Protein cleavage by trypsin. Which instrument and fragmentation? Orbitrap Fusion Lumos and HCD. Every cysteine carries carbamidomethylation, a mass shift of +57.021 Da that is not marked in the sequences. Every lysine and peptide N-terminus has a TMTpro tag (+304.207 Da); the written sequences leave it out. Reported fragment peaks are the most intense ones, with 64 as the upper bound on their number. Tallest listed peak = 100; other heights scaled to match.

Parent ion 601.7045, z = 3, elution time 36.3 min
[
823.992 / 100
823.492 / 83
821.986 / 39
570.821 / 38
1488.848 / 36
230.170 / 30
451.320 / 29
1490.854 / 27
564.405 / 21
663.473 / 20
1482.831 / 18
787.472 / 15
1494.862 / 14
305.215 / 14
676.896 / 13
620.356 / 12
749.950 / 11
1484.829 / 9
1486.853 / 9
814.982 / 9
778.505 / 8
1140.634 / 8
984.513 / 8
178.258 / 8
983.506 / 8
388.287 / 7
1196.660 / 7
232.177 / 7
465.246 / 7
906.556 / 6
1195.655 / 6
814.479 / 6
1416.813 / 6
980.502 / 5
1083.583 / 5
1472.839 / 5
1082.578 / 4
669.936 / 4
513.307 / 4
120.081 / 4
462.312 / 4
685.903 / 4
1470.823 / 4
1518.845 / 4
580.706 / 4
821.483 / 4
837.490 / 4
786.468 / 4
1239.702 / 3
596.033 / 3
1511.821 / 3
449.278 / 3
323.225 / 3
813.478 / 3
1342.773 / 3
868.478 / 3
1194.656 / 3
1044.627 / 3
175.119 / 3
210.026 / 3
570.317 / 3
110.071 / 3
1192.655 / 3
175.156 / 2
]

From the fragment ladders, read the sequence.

With a charge of 3+, the precursor at m/z 601.7045 amounts to 1802.092 Da as a neutral molecule.

y fragments, read from the C-terminus, starting with one water and one proton (19.018):
y1 451.320: +432.302 = K(+304.21)
y2 564.405: +113.085 = L/I
y3 663.473: +99.068 = V
y4 778.505: +115.032 = D
y5 906.556: +128.051 = Q
From the last y ion to the intact peptide (MH+): 896.54 = perhaps C(+57.02) + K(+304.21), after taking off the terminal +304.21 (order unknown)

Here is the b series, read from the N-terminus and starting from a proton (1.007):
b1 465.246: +464.239 = C(+57.02) with the terminal +304.21
b 1140.634: +675.388 = a stretch of undetermined residues
b 1239.702: +99.068 = V
The gap from the last b ion to the whole peptide (MH+, less water) is 545.39, which corresponds to perhaps K(+304.21) + L/I (order unknown)

Joining the ladders at b 465.246 and y 906.556: 432.30 = K(+304.21)

Calculated mass 1802.091 Da; matched peptide CKQDVLK. The mass differences alone cannot distinguish L from I.

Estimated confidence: 0.99
Fragment assignments: cleaved tag at 305.215, b2²⁺ at 449.278, y1 at 451.320, b1 at 465.246, b3²⁺ at 513.307, y2 at 564.405, b4²⁺ at 570.821, parent-NH3³⁺ at 596.033, b5²⁺ at 620.356, y3 at 663.473, y6²⁺ at 669.936, b6²⁺ at 676.896, y4 at 778.505, y5 at 906.556, b4 at 1140.634, b5 at 1239.702